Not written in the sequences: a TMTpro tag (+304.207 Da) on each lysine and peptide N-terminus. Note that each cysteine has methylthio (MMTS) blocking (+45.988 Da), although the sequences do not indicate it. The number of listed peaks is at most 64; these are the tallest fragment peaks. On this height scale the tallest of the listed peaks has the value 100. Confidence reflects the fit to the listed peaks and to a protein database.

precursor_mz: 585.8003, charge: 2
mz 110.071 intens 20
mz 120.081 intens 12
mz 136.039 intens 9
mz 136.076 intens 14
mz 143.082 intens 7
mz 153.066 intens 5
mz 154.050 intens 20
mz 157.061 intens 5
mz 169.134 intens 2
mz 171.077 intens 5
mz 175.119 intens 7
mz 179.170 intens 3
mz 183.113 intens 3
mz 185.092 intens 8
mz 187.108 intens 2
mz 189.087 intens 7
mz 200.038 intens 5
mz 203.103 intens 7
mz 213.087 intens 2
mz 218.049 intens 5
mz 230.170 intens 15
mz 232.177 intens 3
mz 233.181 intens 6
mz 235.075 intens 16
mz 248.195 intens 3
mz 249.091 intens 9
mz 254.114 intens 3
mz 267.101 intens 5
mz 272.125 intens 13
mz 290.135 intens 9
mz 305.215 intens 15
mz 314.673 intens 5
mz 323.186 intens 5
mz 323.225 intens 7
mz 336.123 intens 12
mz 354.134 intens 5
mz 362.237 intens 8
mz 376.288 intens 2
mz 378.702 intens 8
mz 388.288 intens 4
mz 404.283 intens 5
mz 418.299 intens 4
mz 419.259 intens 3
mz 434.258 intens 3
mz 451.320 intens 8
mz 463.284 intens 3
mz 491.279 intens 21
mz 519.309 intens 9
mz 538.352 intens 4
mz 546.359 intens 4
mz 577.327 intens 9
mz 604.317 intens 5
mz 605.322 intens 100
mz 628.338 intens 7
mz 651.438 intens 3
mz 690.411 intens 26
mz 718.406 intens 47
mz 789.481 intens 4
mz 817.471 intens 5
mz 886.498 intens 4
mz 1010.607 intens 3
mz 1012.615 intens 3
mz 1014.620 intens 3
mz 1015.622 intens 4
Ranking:
* GENLVSM[Oxidation]T, 0.99
Mods: oxidation on M7
Elemental formula: C42[13C]7H84N10[15N]2O18S
Calculated mass: 1169.5923 Da
Precursor mass error: -5.3 ppm
Matched intensity: 49%
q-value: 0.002
Order taken from the database: M7-T8
Peak identities:
mz 110.071 intens 20 (?)
mz 120.081 intens 12 (?)
mz 136.039 intens 9 (?)
mz 136.076 intens 14 (?)
mz 143.082 intens 7 (?)
mz 153.066 intens 5 (?)
mz 154.050 intens 20 (?)
mz 157.061 intens 5 (?)
mz 169.134 intens 2 (?)
mz 171.077 intens 5 (?)
mz 175.119 intens 7 (?)
mz 179.170 intens 3 (?)
mz 183.113 intens 3 (?)
mz 185.092 intens 8 (?)
mz 187.108 intens 2 (?)
mz 189.087 intens 7 (?)
mz 200.038 intens 5 (?)
mz 203.103 intens 7 (y2-CH4SO)
mz 213.087 intens 2 (?)
mz 218.049 intens 5 (?)
mz 230.170 intens 15 (?)
mz 232.177 intens 3 (?)
mz 233.181 intens 6 (?)
mz 235.075 intens 16 (?)
mz 248.195 intens 3 (?)
mz 249.091 intens 9 (y2-H2O)
mz 254.114 intens 3 (?)
mz 267.101 intens 5 (y2)
mz 272.125 intens 13 (?)
mz 290.135 intens 9 (y3-CH4SO)
mz 305.215 intens 15 (intact tag)
mz 314.673 intens 5 (?)
mz 323.186 intens 5 (?)
mz 323.225 intens 7 (?)
mz 336.123 intens 12 (y3-H2O)
mz 354.134 intens 5 (y3)
mz 362.237 intens 8 (b1)
mz 376.288 intens 2 (?)
mz 378.702 intens 8 (?)
mz 388.288 intens 4 (?)
mz 404.283 intens 5 (?)
mz 418.299 intens 4 (?)
mz 419.259 intens 3 (?)
mz 434.258 intens 3 (?)
mz 451.320 intens 8 (?)
mz 463.284 intens 3 (a2)
mz 491.279 intens 21 (b2)
mz 519.309 intens 9 (?)
mz 538.352 intens 4 (?)
mz 546.359 intens 4 (?)
mz 577.327 intens 9 (a3)
mz 604.317 intens 5 (?)
mz 605.322 intens 100 (b3)
mz 628.338 intens 7 (?)
mz 651.438 intens 3 (?)
mz 690.411 intens 26 (a4)
mz 718.406 intens 47 (b4)
mz 789.481 intens 4 (a5)
mz 817.471 intens 5 (b5)
mz 886.498 intens 4 (b6-H2O)
mz 1010.607 intens 3 (?)
mz 1012.615 intens 3 (?)
mz 1014.620 intens 3 (?)
mz 1015.622 intens 4 (?)

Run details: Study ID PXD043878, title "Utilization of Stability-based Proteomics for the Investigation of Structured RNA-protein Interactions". Species sampled: Homo sapiens. Recorded for this sample: strain: LNCaP; material: nuclear lysate. Proteins were digested with trypsin. Acquisition: HCD on Orbitrap Exploris 480.